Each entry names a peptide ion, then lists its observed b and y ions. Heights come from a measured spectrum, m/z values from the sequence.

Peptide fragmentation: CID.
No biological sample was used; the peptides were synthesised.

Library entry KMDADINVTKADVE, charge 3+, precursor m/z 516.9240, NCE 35
1174.595 1 <y11>;
1116.572 1 <b10>;
988.531 2 <y9>;
988.477 2 <b9>;
887.429 8 <b8>;
875.447 4 <y8>;
788.361 45 <b7>;
761.404 17 <y7>;
710.835 4 <y13++>;
701.356 90 <b13++>;
674.318 20 <b6>;
662.336 100 <y6>;
651.822 16 <b12++>;
645.315 3 <y12++>;
594.308 4 <b11++>;
587.801 1 <y11++>;
561.288 31 <y5>;
561.234 31 <b5>;
558.790 5 <b10++>;
552.283 1 <y10++>;
494.769 14 <y9++>;
494.742 14 <b9++>;
446.207 2 <b4>;
444.218 72 <b8++>;
438.227 10 <y8++>;
433.193 4 <y4>;
394.684 14 <b7++>;
381.206 9 <y7++>;
375.170 1 <b3>;
362.156 1 <y3>;
337.663 5 <b6++>;
331.671 6 <y6++>;
281.148 1 <y5++>;
281.121 1 <b5++>;
260.143 1 <b2>;
247.129 3 <y2>;
188.088 1 <b3++>;
148.060 5 <y1>

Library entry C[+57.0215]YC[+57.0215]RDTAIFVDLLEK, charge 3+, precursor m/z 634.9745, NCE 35
1627.761 1 <b13>;
1514.677 1 <b12>;
1401.593 1 <b11>;
1286.566 1 <b10>;
1263.683 1 <y11>;
1187.497 1 <b9>;
1148.656 1 <y10>;
1047.609 4 <y9>;
1040.429 23 <b8>;
976.571 21 <y8>;
927.345 46 <b7>;
878.905 8 <b14++>;
871.943 1 <y14++>;
863.487 100 <y7>;
856.308 4 <b6>;
814.384 11 <b13++>;
790.411 11 <y13++>;
757.842 10 <b12++>;
755.260 2 <b5>;
716.419 57 <y6>;
710.396 2 <y12++>;
701.300 7 <b11++>;
643.786 4 <b10++>;
640.233 1 <b4>;
617.350 39 <y5>;
594.252 24 <b9++>;
574.832 1 <y10++>;
524.308 1 <y9++>;
520.718 35 <b8++>;
502.324 7 <y4>;
488.789 21 <y8++>;
484.132 1 <b3>;
464.176 41 <b7++>;
432.247 24 <y7++>;
428.657 8 <b6++>;
389.239 4 <y3>;
378.134 2 <b5++>;
358.713 1 <y6++>;
324.101 2 <b2>;
320.620 1 <b4++>;
309.179 1 <y5++>;
276.155 3 <y2>;
195.123 1 <y3++>

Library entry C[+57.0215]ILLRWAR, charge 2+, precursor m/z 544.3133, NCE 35
927.589 1 <y7>;
913.508 68 <b7>;
842.471 11 <b6>;
814.505 15 <y6>;
701.421 7 <y5>;
656.391 24 <b5>;
588.336 10 <y4>;
500.290 22 <b4>;
464.298 10 <y7++>;
457.257 10 <b7++>;
432.235 41 <y3>;
421.739 5 <b6++>;
407.756 16 <y6++>;
387.206 34 <b3>;
351.214 4 <y5++>;
294.672 1 <y4++>;
274.122 34 <b2>;
246.156 100 <y2>;
175.119 32 <y1>

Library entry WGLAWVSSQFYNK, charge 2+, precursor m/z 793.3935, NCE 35
1439.674 5 <b12>;
1399.700 3 <y12>;
1342.679 4 <y11>;
1325.631 7 <b11>;
1229.595 30 <y10>;
1162.568 8 <b10>;
1158.558 62 <y9>;
1015.500 8 <b9>;
972.479 92 <y8>;
887.441 2 <b8>;
873.410 100 <y7>;
800.409 2 <b7>;
786.378 14 <y6>;
713.377 39 <b6>;
700.354 4 <y12++>;
699.346 8 <y5>;
671.843 2 <y11++>;
615.301 9 <y10++>;
614.309 24 <b5>;
579.783 2 <y9++>;
571.287 19 <y4>;
486.743 1 <y8++>;
437.209 1 <y7++>;
428.229 16 <b4>;
424.219 10 <y3>;
357.192 14 <b3>;
261.156 5 <y2>;
244.108 7 <b2>

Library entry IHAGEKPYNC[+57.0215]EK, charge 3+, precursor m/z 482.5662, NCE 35
1067.483 1 <y8>;
1010.505 1 <b9>;
938.440 1 <y7>;
810.345 8 <y6>;
733.399 1 <b7>;
713.292 1 <y5>;
666.804 8 <y11++>;
650.293 7 <b11++>;
636.346 5 <b6>;
598.274 100 <y10++>;
562.756 15 <y9++>;
550.229 2 <y4>;
534.245 1 <y8++>;
508.251 5 <b5>;
505.756 2 <b9++>;
448.735 4 <b8++>;
405.676 7 <y6++>;
379.209 2 <b4>;
367.203 1 <b7++>;
357.150 1 <y5++>;
322.187 5 <b3>;
318.677 1 <b6++>;
276.155 1 <y2>;
251.150 22 <b2>;
190.108 1 <b4++>;
147.113 1 <y1>

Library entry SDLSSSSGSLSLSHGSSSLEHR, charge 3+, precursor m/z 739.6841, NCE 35
1409.713 1 <y13>;
1345.623 1 <b14>;
1296.629 1 <y12>;
1209.597 1 <y11>;
1208.564 3 <b13>;
1121.532 2 <b12>;
1096.513 2 <y10>;
1065.506 3 <y21++>;
1021.967 3 <b21++>;
1009.481 13 <y9>;
1008.448 27 <b11>;
1007.993 27 <y20++>;
953.437 14 <b20++>;
951.451 100 <y19++>;
921.416 3 <b10>;
907.935 91 <y18++>;
872.422 3 <y8>;
864.419 60 <y17++>;
832.374 2 <b18++>;
820.903 45 <y16++>;
808.332 6 <b9>;
777.387 37 <y15++>;
748.876 3 <y14++>;
745.342 1 <b16++>;
721.300 59 <b8>;
705.360 14 <y13++>;
673.315 7 <b14++>;
664.278 17 <b7>;
648.818 14 <y12++>;
641.337 7 <y5>;
605.302 11 <y11++>;
577.246 3 <b6>;
554.305 6 <y4>;
548.760 3 <y10++>;
505.244 4 <y9++>;
490.214 6 <b5>;
441.220 1 <y3>;
408.204 1 <y7++>;
403.182 8 <b4>;
321.172 1 <y5++>;
316.150 7 <b3>;
312.178 4 <y2>;
277.656 3 <y4++>;
221.114 1 <y3++>

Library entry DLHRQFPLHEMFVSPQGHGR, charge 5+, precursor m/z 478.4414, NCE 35
1007.542 5 <b8>;
984.501 1 <y9>;
917.956 1 <b15++>;
894.458 1 <b7>;
869.928 7 <y15++>;
869.430 7 <b14++>;
837.433 4 <y8>;
825.914 27 <b13++>;
797.405 6 <b6>;
796.394 1 <y14++>;
776.380 34 <b12++>;
758.388 1 <y19+++>;
738.694 14 <b19+++>;
738.364 14 <y7>;
720.694 1 <y18+++>;
719.686 2 <b18+++>;
702.846 8 <b11++>;
691.325 4 <y12++>;
651.332 29 <y6>;
650.337 7 <b5>;
637.325 31 <b10++>;
622.974 5 <y16+++>;
622.796 6 <y11++>;
612.307 17 <b15+++>;
580.288 54 <y15+++>;
572.804 46 <b9++>;
558.274 61 <y10++>;
554.279 12 <y5>;
550.945 11 <b13+++>;
531.265 32 <y14+++>;
504.275 21 <b8++>;
498.914 7 <y13+++>;
492.754 46 <y9++>;
461.219 48 <y12+++>;
447.733 15 <b7++>;
426.221 100 <y4>;
425.219 63 <b10+++>;
419.220 50 <y8++>;
399.206 19 <b6++>;
382.205 21 <b9+++>;
372.519 10 <y10+++>;
369.686 67 <y7++>;
366.177 11 <b3>;
336.519 3 <b8+++>;
328.839 10 <y9+++>;
326.170 56 <y6++>;
298.824 2 <b7+++>;
266.473 1 <b6+++>;
232.140 9 <y2>;
229.118 7 <b2>;
217.450 4 <b5+++>;
213.614 6 <y4++>;
185.431 13 <y5+++>;
185.103 13 <y3++>;
175.119 6 <y1>

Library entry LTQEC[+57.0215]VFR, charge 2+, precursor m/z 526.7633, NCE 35
939.435 9 <y7>;
878.408 10 <b7>;
838.388 94 <y6>;
731.339 13 <b6>;
710.329 59 <y5>;
632.271 4 <b5>;
581.286 34 <y4>;
472.240 17 <b4>;
470.221 43 <y7++>;
421.256 14 <y3>;
419.697 100 <y6++>;
355.668 1 <y5++>;
343.198 5 <b3>;
322.187 42 <y2>;
291.147 1 <y4++>;
215.139 22 <b2>;
175.119 8 <y1>

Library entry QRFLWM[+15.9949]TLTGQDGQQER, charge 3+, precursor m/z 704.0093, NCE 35
1378.694 1 <b11>;
1250.635 10 <b10>;
1232.587 6 <y11>;
1193.614 18 <b9>;
1131.539 9 <y10>;
1092.566 20 <b8>;
1018.455 100 <y9>;
991.481 4 <y16++>;
979.482 8 <b7>;
968.455 41 <b16++>;
917.407 71 <y8>;
913.431 13 <y15++>;
903.933 29 <b15++>;
878.434 10 <b6>;
860.386 34 <y7>;
839.904 25 <b14++>;
839.896 25 <y14++>;
783.354 9 <y13++>;
775.875 19 <b13++>;
747.364 59 <b12++>;
732.327 65 <y6>;
731.399 17 <b5>;
689.850 61 <b11++>;
625.821 17 <b10++>;
617.300 89 <y5>;
616.797 26 <y11++>;
597.310 87 <b9++>;
566.273 14 <y10++>;
560.279 19 <y4>;
546.787 81 <b8++>;
545.319 23 <b4>;
509.731 39 <y9++>;
490.245 19 <b7++>;
459.207 35 <y8++>;
439.721 10 <b6++>;
432.235 27 <b3>;
432.220 27 <y3>;
430.696 19 <y7++>;
309.154 2 <y5++>;
304.162 13 <y2>;
285.167 5 <b2>;
273.163 2 <b4++>

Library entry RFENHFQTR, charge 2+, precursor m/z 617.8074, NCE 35
1078.506 73 <y8>;
1060.496 23 <b8>;
959.448 28 <b7>;
931.438 31 <y7>;
831.390 37 <b6>;
802.395 100 <y6>;
688.353 33 <y5>;
684.321 45 <b5>;
551.294 33 <y4>;
547.262 26 <b4>;
539.757 31 <y8++>;
530.752 23 <b8++>;
480.228 42 <b7++>;
466.223 11 <y7++>;
433.219 64 <b3>;
416.198 23 <b6++>;
404.225 11 <y3>;
342.664 12 <b5++>;
304.177 15 <b2>;
276.167 21 <y2>;
276.150 21 <y4++>;
274.135 1 <b4++>;
175.119 5 <y1>

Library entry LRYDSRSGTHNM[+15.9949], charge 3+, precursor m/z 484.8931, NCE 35
1036.517 1 <b9>;
1020.416 1 <y9>;
905.389 1 <y8>;
878.448 1 <b7>;
791.416 1 <b6>;
670.294 1 <y11++>;
662.256 1 <y6>;
644.313 15 <b11++>;
592.243 1 <y10++>;
587.292 18 <b10++>;
575.224 1 <y5>;
548.283 79 <b4>;
518.203 1 <y4>;
510.712 1 <y9++>;
468.238 1 <b8++>;
453.198 100 <y8++>;
439.728 1 <b7++>;
433.256 1 <b3>;
417.155 1 <y3>;
409.682 1 <y7++>;
396.212 1 <b6++>;
331.632 1 <y6++>;
318.161 1 <b5++>;
288.116 1 <y5++>;
280.096 6 <y2>;
274.645 1 <b4++>;
270.192 1 <b2>;
217.132 1 <b3++>;
209.081 1 <y3++>;
166.053 2 <y1>

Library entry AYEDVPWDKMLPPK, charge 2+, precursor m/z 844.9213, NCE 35
1542.730 1 <b13>;
1454.735 2 <y12>;
1445.677 2 <b12>;
1348.624 48 <b11>;
1325.692 4 <y11>;
1235.540 5 <b10>;
1210.665 8 <y10>;
1111.597 100 <y9>;
1104.500 1 <b9>;
1014.544 6 <y8>;
976.405 4 <b8>;
861.378 1 <b7>;
828.465 11 <y7>;
809.403 8 <y13++>;
727.871 10 <y12++>;
723.342 2 <b12++>;
713.438 14 <y6>;
675.298 2 <b6>;
663.350 8 <y11++>;
618.274 3 <b10++>;
605.836 13 <y10++>;
585.343 8 <y5>;
578.246 10 <b5>;
556.302 10 <y9++>;
552.753 2 <b9++>;
479.177 10 <b4>;
454.302 3 <y4>;
414.736 1 <y7++>;
364.150 3 <b3>;
341.218 30 <y3>;
244.166 2 <y2>

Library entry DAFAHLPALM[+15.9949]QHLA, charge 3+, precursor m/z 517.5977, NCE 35
1009.550 1 <y9>;
936.494 2 <b9>;
896.466 2 <y8>;
823.410 6 <b8>;
799.413 1 <y7>;
752.373 1 <b7>;
731.369 4 <b13++>;
728.376 4 <y6>;
718.379 1 <y13++>;
682.861 100 <y12++>;
674.827 4 <b12++>;
655.320 3 <b6>;
615.292 15 <y5>;
609.327 16 <y11++>;
606.298 1 <b11++>;
573.808 3 <y10++>;
542.268 5 <b10++>;
542.236 5 <b5>;
505.279 1 <y9++>;
468.751 14 <b9++>;
468.257 14 <y4>;
448.737 5 <y8++>;
412.208 3 <b8++>;
405.177 1 <b4>;
400.210 1 <y7++>;
376.690 1 <b7++>;
364.692 9 <y6++>;
340.198 2 <y3>;
334.140 4 <b3>;
328.164 1 <b6++>;
308.150 3 <y5++>;
271.622 1 <b5++>;
234.632 1 <y4++>;
203.139 1 <y2>;
187.071 6 <b2>